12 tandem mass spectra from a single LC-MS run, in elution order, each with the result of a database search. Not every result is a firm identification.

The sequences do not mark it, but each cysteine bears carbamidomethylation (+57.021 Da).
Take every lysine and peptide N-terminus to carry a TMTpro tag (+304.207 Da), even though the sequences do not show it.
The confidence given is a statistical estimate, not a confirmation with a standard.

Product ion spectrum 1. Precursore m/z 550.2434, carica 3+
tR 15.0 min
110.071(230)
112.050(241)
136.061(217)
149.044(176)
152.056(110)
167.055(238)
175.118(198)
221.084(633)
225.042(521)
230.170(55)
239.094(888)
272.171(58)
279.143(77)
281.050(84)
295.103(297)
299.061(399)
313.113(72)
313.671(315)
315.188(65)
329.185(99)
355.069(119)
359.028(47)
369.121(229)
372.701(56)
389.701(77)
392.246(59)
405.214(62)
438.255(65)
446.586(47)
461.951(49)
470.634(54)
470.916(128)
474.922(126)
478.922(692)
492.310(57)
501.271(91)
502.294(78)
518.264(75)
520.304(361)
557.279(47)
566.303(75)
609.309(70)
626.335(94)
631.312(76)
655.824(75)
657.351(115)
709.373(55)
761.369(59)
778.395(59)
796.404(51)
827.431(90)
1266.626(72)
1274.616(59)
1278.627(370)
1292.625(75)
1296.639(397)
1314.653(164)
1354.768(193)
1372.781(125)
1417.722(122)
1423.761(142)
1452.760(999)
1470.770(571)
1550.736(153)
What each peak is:
175.118 y1
392.246 b1
520.304 b2
329.185 b3^2+
372.701 b4^2+
626.335 y5-H3PO4
313.671 y5-H3PO4^2+
502.294 b2-H2O
827.431 b5-H3PO4
492.310 a2
110.071 immonium H
Candidate: SQHST(ph)PS(ph)RER
Estimated probability: 0.75
Lower-ranked matches: SQHS(ph)TPS(ph)RER (prob. 0.15)
The peaks do not settle the modification site.
Protein match: Mitogen-activated protein kinase kinase kinase 20 (Map3k20, Q9ESL4)

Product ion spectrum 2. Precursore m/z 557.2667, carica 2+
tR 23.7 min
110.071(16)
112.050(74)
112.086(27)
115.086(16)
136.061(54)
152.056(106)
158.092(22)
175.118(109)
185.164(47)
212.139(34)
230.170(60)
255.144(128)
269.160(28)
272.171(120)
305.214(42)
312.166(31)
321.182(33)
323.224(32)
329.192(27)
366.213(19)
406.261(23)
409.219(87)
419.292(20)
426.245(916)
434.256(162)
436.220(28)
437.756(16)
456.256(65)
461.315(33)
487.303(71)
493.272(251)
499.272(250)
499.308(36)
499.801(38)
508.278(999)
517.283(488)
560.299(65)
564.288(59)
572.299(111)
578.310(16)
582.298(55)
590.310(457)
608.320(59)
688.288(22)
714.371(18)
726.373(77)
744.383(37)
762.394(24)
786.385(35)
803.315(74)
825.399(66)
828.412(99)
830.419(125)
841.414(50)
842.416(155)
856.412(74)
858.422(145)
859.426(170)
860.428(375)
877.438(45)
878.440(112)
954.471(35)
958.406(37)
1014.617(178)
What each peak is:
175.118 y1
272.171 y2
329.192 y3
426.245 y4
434.256 b1
688.288 b3
158.092 y1-NH3
255.144 y2-NH3
312.166 y3-NH3
409.219 y4-NH3
582.298 y6-H3PO4
590.310 b3-H3PO4
744.383 b5-H3PO4
406.261 a1
508.278 p-H3PO4^2+
112.086 immonium R-NH3
305.214 tag ion
Candidate: ESS(ph)PGPR
Estimated probability: 0.85
Lower-ranked matches: ES(ph)SPGPR (prob. 0.15)
The peaks do not settle the modification site.
Mods: phosphorylation on S3
Error: +0.0 ppm
Protein match: Rho GTPase-activating protein 6 (Arhgap6, O54834)

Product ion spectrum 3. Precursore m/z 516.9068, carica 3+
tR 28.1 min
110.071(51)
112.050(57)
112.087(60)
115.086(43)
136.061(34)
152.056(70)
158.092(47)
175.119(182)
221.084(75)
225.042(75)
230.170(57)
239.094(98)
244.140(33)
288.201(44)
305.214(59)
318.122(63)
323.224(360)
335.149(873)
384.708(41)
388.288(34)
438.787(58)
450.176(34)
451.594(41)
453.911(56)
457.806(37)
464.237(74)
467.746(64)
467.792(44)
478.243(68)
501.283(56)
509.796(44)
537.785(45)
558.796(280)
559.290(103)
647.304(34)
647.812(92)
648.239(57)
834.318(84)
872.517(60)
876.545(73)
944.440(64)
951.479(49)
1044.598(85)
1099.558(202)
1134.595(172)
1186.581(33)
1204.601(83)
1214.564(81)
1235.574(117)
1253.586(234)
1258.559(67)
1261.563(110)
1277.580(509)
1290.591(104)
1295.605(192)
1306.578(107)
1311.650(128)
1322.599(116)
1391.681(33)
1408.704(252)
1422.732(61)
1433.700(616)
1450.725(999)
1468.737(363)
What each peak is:
175.119 y1
335.149 y2
450.176 y3
1214.564 b6
158.092 y1-NH3
318.122 y2-NH3
648.239 y5-H3PO4
834.318 y6-H3PO4
872.517 b4-H3PO4
501.283 b5-H3PO4^2+
558.796 b6-H3PO4^2+
112.087 immonium R-NH3
305.214 tag ion
Candidate: RRWS(ph)EDCR
Estimated probability: 0.99
Mods: phosphorylation on S4
Error: -0.2 ppm
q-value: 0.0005
Protein match: ETS domain-containing transcription factor ERF (Erf, P70459)

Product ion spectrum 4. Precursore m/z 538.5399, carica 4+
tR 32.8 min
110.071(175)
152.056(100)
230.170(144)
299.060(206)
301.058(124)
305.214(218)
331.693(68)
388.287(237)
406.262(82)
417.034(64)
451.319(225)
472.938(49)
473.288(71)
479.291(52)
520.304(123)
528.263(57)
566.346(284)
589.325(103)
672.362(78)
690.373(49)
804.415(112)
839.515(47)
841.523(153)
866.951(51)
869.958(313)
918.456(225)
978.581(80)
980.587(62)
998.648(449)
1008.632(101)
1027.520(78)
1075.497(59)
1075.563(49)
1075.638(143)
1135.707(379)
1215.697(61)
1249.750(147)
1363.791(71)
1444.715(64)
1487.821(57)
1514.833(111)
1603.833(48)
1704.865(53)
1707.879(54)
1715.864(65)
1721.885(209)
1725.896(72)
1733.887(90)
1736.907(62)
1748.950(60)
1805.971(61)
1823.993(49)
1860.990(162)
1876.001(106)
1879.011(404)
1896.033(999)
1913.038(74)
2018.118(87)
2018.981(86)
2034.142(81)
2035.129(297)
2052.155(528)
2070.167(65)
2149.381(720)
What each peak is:
451.319 y1
566.346 y2
998.648 y3
1135.707 y4
1249.750 y5
1363.791 y6
406.262 b1
520.304 b2
589.325 b3-H3PO4
690.373 b4-H3PO4
804.415 b5-H3PO4
918.456 b6-H3PO4
528.263 b7-H3PO4^2+
1487.821 b8-H3PO4
110.071 immonium H
305.214 tag ion
Candidate: TNS(ph)TNNHKDK
Estimated probability: 0.85
Lower-ranked matches: TNST(ph)NNHKDK (prob. 0.15)
The peaks do not settle the modification site.
Mods: phosphorylation on S3
Error: +0.1 ppm
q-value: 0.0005
Protein match: Neuroplastin (Nptn, P97300)

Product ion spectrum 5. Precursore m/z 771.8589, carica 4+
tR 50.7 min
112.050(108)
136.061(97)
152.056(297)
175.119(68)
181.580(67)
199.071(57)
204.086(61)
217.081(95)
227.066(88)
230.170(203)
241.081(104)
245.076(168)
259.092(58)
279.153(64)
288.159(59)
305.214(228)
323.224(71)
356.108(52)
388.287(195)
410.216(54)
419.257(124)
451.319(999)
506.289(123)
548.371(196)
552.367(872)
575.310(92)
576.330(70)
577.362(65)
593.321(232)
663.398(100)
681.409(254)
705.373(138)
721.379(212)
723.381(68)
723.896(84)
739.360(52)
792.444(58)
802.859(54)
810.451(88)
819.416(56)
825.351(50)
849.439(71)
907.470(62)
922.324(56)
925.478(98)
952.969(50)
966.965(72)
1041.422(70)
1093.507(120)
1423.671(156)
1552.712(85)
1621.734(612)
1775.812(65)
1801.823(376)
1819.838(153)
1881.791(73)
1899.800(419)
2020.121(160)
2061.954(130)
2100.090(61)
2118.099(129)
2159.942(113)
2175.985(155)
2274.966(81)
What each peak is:
451.319 y1
552.367 y2
681.409 y3
810.451 y4
925.478 y5
419.257 b1
506.289 b2
593.321 b3
721.379 b4
849.439 b5
1093.507 b7
1423.671 b10
1552.712 b11
2159.942 b16
2274.966 b17
663.398 y3-H2O
792.444 y4-H2O
907.470 y5-H2O
575.310 b3-H2O
1621.734 b12-H3PO4
1819.838 b14-H3PO4
1899.800 b14-H2O
966.965 b15-H3PO4^2+
2061.954 b16-H3PO4
217.081 int(ED-CO)
227.066 int(ED-H2O)
241.081 int(EE-H2O)
245.076 int(ED)
259.092 int(EE)
305.214 tag ion
Candidate: NSSQQEDSSRES(ph)PTLEDEETK
Estimated probability: 0.90
Lower-ranked matches: NSSQQEDSSRESPT(ph)LEDEETK (prob. 0.05)
The peaks do not settle the modification site.
Mods: phosphorylation on S12
Error: -0.0 ppm
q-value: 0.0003
Protein match: Remodeling and spacing factor 1 (Rsf1, E9PWW9)

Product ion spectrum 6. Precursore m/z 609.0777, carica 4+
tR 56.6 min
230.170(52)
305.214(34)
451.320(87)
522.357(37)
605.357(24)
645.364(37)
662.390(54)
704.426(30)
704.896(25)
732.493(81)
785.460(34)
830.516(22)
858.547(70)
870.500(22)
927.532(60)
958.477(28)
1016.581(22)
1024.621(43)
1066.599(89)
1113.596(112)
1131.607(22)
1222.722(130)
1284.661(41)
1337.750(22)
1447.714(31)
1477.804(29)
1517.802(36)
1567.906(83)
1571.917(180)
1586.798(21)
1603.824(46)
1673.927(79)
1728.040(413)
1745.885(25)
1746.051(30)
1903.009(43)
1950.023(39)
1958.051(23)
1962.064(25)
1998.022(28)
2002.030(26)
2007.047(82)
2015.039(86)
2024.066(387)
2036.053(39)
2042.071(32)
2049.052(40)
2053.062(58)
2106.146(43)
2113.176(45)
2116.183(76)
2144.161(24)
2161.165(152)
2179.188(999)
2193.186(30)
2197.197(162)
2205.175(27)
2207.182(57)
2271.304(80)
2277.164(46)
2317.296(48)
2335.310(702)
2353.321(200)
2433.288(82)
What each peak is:
451.320 y1
522.357 y2
732.493 y4
1222.722 y8
1337.750 y9
704.896 y10^2+
662.390 b3
1477.804 y11-H3PO4
1673.927 y13-H3PO4
645.364 b3-NH3
927.532 b6-H3PO4
1113.596 b8-H3PO4
1284.661 b10-H3PO4
1447.714 b11-H3PO4
1603.824 b12-H3PO4
2433.288 p
305.214 tag ion
Candidate: SNRPVS(ph)ADGNYRPLAK
Estimated probability: 0.99
Mods: phosphorylation on S6
Error: -0.2 ppm
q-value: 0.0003
Protein match: Pericentriolar material 1 protein (Pcm1, Q9R0L6)

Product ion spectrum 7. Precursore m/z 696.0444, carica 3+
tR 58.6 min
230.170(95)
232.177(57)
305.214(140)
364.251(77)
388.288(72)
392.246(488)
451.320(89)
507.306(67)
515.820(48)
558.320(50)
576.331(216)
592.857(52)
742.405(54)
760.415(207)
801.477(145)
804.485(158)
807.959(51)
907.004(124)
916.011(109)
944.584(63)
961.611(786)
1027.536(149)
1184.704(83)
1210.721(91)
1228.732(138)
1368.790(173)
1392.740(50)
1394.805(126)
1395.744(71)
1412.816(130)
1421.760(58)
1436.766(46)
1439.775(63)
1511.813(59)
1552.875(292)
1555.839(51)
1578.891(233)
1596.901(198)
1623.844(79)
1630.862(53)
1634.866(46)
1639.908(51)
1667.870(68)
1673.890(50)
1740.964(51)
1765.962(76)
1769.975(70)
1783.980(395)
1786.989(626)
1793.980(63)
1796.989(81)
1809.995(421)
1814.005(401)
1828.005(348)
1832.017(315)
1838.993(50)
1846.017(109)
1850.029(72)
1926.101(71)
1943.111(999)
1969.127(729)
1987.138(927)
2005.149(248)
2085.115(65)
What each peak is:
451.320 y1
961.611 y6
392.246 b1
576.331 b3
760.415 b5
944.584 y6-NH3
515.820 y7-H3PO4^2+
1228.732 y9-H3PO4
1412.816 y11-H3PO4
1596.901 y13-H3PO4
558.320 b3-H2O
742.405 b5-H2O
1027.536 b8-H3PO4
364.251 a1
305.214 tag ion
Candidate: SPSPSPTS(ph)PGSLRK
Estimated probability: 0.90
Mods: phosphorylation on S8
Error: -0.1 ppm
Protein match: Serine/threonine-protein kinase DCLK1 (Dclk1, Q9JLM8)

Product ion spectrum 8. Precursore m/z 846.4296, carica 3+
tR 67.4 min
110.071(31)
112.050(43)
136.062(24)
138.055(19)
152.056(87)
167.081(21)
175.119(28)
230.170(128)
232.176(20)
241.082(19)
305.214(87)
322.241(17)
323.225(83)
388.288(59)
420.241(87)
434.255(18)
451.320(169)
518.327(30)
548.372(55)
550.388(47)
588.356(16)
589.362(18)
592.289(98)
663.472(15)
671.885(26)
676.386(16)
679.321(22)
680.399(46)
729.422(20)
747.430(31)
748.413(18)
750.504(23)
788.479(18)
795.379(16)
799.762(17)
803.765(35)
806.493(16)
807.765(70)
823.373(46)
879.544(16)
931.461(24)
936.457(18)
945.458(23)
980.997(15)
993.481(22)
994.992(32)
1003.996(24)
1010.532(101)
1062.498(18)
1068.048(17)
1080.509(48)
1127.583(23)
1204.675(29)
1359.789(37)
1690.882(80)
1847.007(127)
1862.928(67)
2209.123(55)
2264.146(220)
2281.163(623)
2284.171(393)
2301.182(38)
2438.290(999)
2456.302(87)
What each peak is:
451.320 y1
550.388 y2
663.472 y3
750.504 y4
879.544 y5
518.327 y6^2+
420.241 b1
592.289 b3
679.321 b4
823.373 b6
936.457 b7
993.481 b8
1080.509 b9
588.356 y8-H3PO4^2+
1359.789 y10-H3PO4
680.399 y10-H3PO4^2+
1010.532 y18-H3PO4^2+
1062.498 b9-H2O
945.458 b17-H3PO4^2+
994.992 b18-H3PO4^2+
795.379 a6
305.214 tag ion
Candidate: DGDSGSLGSPSAS(ph)RESLVK
Estimated probability: 0.90
Lower-ranked matches: DGDSGSLGSPS(ph)ASRESLVK (prob. 0.10)
The peaks do not settle the modification site.
Mods: phosphorylation on S13
Error: +0.1 ppm
Protein match: Sphingomyelin phosphodiesterase 3 (Smpd3, Q9JJY3)

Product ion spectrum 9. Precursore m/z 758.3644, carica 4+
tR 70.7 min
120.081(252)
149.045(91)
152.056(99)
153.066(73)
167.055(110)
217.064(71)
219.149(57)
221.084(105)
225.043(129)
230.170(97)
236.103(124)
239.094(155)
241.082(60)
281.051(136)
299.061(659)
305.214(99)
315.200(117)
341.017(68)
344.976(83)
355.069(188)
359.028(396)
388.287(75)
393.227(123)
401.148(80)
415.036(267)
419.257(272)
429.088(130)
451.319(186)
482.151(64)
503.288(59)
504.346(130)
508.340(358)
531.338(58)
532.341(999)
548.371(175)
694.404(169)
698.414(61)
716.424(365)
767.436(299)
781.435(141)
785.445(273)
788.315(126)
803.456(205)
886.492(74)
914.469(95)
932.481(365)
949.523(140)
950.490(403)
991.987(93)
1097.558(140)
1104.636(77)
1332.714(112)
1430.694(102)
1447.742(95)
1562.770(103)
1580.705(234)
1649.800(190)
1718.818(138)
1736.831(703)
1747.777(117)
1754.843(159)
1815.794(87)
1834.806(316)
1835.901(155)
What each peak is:
451.319 y1
508.340 y2
694.404 y4
781.435 y5
949.523 y7
1430.694 y11
1747.777 y14
1834.806 y15
419.257 b1
532.341 b2
716.424 b4
803.456 b5
950.490 b6
1097.558 b7
1332.714 y11-H3PO4
1447.742 y12-H3PO4
1562.770 y13-H3PO4
1649.800 y14-H3PO4
1736.831 y15-H3PO4
1835.901 y16-H3PO4
991.987 y17-H3PO4^2+
698.414 b4-H2O
785.445 b5-H2O
886.492 b6-CH4SO
932.481 b6-H2O
504.346 a2
120.081 immonium F
305.214 tag ion
Candidate: NLPSSM(ox)FVSSDDASRS(ph)PASGEGK
Estimated probability: 0.80
Lower-ranked matches: NLPSSM(ox)FVSSDDAS(ph)RSPASGEGK (prob. 0.15)
The peaks do not settle the modification site.
Protein match: Lariat debranching enzyme (Dbr1, Q923B1)

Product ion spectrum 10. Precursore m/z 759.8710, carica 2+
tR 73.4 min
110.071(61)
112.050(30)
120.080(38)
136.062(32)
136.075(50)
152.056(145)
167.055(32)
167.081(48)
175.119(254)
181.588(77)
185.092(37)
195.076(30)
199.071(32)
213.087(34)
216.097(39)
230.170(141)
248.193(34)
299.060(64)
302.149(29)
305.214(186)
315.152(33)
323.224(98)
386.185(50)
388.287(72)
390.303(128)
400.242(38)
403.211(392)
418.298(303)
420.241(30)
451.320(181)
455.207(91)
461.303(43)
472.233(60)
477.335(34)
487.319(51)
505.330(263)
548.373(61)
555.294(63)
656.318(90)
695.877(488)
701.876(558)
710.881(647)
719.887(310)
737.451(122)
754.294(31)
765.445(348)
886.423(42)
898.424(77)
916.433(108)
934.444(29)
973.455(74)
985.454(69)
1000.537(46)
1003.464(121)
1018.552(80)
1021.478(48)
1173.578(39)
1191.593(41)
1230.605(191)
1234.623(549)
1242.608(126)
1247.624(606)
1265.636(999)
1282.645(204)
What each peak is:
175.119 y1
403.211 y3
754.294 y6
418.298 b1
505.330 b2
765.445 b4
386.185 y3-NH3
472.233 y4-H3PO4
656.318 y6-H3PO4
916.433 y8-H3PO4
1003.464 y9-H3PO4
487.319 b2-H2O
1018.552 b7-H3PO4
390.303 a1
477.335 a2
737.451 a4
710.881 p-H3PO4^2+
136.075 immonium Y
305.214 tag ion
Candidate: LSPYPSS(ph)PMR
Estimated probability: 0.95
Mods: phosphorylation on S7
Error: +0.0 ppm
Protein match: WD repeat-containing protein 47 (Wdr47, Q8CGF6)

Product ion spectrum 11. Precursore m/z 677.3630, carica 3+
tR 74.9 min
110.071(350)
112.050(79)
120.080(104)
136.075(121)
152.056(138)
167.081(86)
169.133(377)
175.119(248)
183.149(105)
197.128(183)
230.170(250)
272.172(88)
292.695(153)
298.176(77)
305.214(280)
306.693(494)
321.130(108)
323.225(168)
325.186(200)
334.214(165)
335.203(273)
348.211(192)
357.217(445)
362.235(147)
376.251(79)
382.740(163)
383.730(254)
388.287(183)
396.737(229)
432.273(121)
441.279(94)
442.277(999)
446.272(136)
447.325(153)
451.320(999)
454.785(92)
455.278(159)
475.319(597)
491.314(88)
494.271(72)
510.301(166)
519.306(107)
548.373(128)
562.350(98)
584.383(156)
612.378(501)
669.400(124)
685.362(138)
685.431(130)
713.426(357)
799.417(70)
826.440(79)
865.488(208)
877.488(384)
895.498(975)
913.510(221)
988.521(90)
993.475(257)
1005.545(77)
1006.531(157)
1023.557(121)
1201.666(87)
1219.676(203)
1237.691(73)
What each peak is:
175.119 y1
442.277 y4
993.475 y9
362.235 b1
475.319 b2
612.378 b3
306.693 b3^2+
713.426 b4
357.217 b4^2+
455.278 b6^2+
519.306 b7^2+
685.362 y7-H3PO4
895.498 y9-H3PO4
1023.557 y10-H3PO4
1219.676 y12-H3PO4
348.211 b4-H2O^2+
396.737 b5-H2O^2+
446.272 b6-H2O^2+
510.301 b7-H2O^2+
447.325 a2
584.383 a3
685.431 a4
169.133 int(PV-CO)
197.128 int(PV)
298.176 int(TPV)
325.186 int(PVQ)
110.071 immonium H
305.214 tag ion
Candidate: GLHTPVQPLSSS(ph)PGLR
Estimated probability: 0.75
Lower-ranked matches: GLHTPVQPLSS(ph)SPGLR (prob. 0.10); GLHTPVQPLS(ph)SSPGLR (prob. 0.10)
The peaks do not settle the modification site.
Protein match: Trinucleotide repeat-containing gene 6B protein (Tnrc6b, Q8BKI2)

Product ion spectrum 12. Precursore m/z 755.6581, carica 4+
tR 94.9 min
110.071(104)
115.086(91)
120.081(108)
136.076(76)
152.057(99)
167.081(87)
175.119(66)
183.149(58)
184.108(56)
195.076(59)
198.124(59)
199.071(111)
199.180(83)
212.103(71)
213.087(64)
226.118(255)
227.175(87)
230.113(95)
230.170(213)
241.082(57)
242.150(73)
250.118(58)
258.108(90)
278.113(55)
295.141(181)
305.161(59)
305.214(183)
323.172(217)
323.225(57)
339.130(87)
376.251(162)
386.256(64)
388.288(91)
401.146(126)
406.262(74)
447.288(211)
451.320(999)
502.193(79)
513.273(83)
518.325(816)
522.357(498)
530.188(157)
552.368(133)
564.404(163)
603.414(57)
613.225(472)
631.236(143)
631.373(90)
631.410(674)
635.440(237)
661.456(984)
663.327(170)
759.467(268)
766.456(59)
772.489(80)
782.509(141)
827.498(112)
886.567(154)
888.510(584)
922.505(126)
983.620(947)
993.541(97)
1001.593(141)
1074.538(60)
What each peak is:
451.320 y1
564.404 y2
661.456 y3
886.567 y5
983.620 y6
376.251 b1
447.288 b2
518.325 b3
631.410 b4
759.467 b5
888.510 b6
1001.593 b7
772.489 y4-NH3
603.414 a4
198.124 int(PQ-CO)
212.103 int(QT-H2O)
226.118 int(PQ)
230.113 int(QT)
242.150 int(LQ)
258.108 int(QE)
323.172 int(PQP)
305.214 tag ion
Candidate: AAALQELQTQASQS(ph)PQPPQPLK
Estimated probability: 0.65
Lower-ranked matches: AAALQELQTQAS(ph)QSPQPPQPLK (prob. 0.15); AAALQELQT(ph)QASQSPQPPQPLK (prob. 0.15)
The peaks do not settle the modification site.
Protein match: Zinc finger protein 579 (Znf579, Q80VM4)

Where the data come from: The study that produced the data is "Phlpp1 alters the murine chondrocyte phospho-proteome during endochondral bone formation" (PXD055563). The specimen is from Mus musculus. Conditions of this sample: material: chondrocytes; extract: phosphopeptide enriched (Fe-NTA); fraction: 02. Proteins were digested with trypsin. Instrument of acquisition: Orbitrap Fusion Lumos.